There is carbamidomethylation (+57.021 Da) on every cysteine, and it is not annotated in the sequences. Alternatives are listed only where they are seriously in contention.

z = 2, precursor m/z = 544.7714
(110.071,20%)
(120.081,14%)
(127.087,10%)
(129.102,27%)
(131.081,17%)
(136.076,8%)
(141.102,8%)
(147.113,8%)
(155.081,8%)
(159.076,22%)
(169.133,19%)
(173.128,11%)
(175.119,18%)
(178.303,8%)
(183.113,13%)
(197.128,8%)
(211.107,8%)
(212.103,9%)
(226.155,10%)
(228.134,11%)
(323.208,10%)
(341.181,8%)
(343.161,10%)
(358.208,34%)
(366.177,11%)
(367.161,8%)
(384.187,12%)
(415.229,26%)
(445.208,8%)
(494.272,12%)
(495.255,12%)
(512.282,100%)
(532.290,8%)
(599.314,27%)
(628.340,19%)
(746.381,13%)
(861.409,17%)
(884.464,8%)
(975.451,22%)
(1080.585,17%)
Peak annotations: 120.081: immonium F, 127.087: int PG-CO, 129.102: y1-H2O+, 147.113: y1+, 155.081: int PG, 211.107: b2-NH3+, 212.103: int PN, 228.134: b2+, 341.181: y3-NH3+, 343.161: b3+, 358.208: y3+, 366.177: int PGPN, 415.229: y4+, 495.255: y5-NH3+, 512.282: y5+, 599.314: y6+, 746.381: y7+, 861.409: y8+, 975.451: y9+
Sequence: INDFSPGPNK, probability 99%
Formula: C48H73N13O16
Theoretical neutral mass: 1087.5298 Da
Cleavages seen: 8 of 9

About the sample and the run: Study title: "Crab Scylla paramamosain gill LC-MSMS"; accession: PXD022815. Sample species: Scylla paramamosain. Proteins were subjected to digestion with trypsin. Note that the data were acquired on Orbitrap Fusion Lumos with HCD fragmentation.